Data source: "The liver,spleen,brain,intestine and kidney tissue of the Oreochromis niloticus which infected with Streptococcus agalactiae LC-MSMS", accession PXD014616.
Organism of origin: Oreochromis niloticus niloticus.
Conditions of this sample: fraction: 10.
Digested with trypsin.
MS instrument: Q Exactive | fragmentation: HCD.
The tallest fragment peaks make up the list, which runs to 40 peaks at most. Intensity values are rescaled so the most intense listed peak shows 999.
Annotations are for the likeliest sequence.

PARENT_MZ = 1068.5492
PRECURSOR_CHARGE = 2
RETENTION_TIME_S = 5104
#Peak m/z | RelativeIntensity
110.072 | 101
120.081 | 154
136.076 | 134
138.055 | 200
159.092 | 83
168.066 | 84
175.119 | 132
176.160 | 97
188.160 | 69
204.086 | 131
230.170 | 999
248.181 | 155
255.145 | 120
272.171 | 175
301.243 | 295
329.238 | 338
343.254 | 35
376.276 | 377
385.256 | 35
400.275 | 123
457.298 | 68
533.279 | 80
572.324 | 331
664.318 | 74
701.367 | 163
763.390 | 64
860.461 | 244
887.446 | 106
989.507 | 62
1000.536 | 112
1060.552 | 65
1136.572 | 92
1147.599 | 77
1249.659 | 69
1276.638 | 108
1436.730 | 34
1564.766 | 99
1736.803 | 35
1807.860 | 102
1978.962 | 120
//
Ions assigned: immonium F (120.081) | immonium Y (136.076) | immonium W (159.092) | y1 (175.119) | cleaved tag (230.170) | y2-NH3 (255.145) | y2 (272.171) | a1 (301.243) | b1 (329.238) | y3 (385.256) | b2 (400.275) | b3 (457.298) | b4 (572.324) | b5 (701.367) | y8 (860.461) | b6 (887.446) | y9 (989.507) | b7 (1000.536) | y10 (1136.572) | b8 (1147.599) | y11 (1249.659) | b9 (1276.638) | y13 (1564.766) | y16 (1807.860)
Peptide matches:
1. [+229.1629]-VAGDEWLFEGPGTYIPR | 99%
PTMs: a TMT 6/10/11-plex tag on the N-terminus
Molecular formula: C97[13C]4H147N22[15N]O28
Calculated monoisotopic mass: 2135.0890 Da
Error: -2.4 ppm
Share of listed intensity explained: 71%
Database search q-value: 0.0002
Protein: Major vault protein (MVP, A0A669CF57)
Residues the ladder does not order: G10-Y14